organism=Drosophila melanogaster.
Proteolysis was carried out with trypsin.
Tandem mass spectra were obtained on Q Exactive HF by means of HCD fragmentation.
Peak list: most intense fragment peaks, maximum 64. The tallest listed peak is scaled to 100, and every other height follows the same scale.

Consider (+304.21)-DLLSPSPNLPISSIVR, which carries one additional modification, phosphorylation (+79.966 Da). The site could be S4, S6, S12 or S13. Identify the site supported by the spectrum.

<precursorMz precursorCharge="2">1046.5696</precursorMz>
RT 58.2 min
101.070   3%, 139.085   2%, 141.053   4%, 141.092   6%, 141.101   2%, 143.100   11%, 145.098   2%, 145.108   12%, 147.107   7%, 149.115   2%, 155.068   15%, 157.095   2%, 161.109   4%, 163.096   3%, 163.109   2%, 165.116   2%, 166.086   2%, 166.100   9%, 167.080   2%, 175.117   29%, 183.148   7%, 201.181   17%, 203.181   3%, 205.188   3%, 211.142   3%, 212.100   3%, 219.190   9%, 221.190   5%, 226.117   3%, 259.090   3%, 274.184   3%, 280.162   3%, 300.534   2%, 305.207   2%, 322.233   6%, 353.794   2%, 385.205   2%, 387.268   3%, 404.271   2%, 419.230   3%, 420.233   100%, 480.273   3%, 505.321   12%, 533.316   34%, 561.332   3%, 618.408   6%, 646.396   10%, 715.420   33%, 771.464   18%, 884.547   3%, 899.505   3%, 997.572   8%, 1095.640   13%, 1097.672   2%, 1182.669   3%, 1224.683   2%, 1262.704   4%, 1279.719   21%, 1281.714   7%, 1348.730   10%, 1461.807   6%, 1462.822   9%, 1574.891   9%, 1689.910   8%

Fits S4, not S6: y(11) at 1182.669 and y(12) at 1279.719. S4 fits y(7) at 771.464, y(10) at 1095.640 and y(12) at 1279.719; the alternative, S12, fails to. The assignment to S4 agrees with y(7) at 771.464, y(10) at 1095.640 and y(12) at 1279.719, while the assignment to S13 does not. The site of modification is S4; the peptide is (+304.21)-DLLS(+79.97)PSPNLPISSIVR.

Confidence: confident, 99%
Peak identities: {"175.117": "y(1)", "274.184": "y(2)", "387.268": "y(3)", "561.332": "y(5)", "771.464": "y(7)", "884.547": "y(8)", "1095.640": "y(10)", "1182.669": "y(11)", "1279.719": "y(12)", "420.233": "b(1)", "533.316": "b(2)", "646.396": "b(3)", "1262.704": "y(12)-17", "1348.730": "y(13)-98", "1461.807": "y(14)-98", "1574.891": "y(15)-98", "715.420": "b(4)-98", "899.505": "b(6)-98", "505.321": "a(2)", "618.408": "a(3)", "997.572": "prec-98^2", "183.148": "int(LP-28)", "211.142": "int(LP)", "212.100": "int(PN)", "385.205": "int(PISS)", "305.207": "cleaved tag", "1462.822": "y(14)-98 isotope"}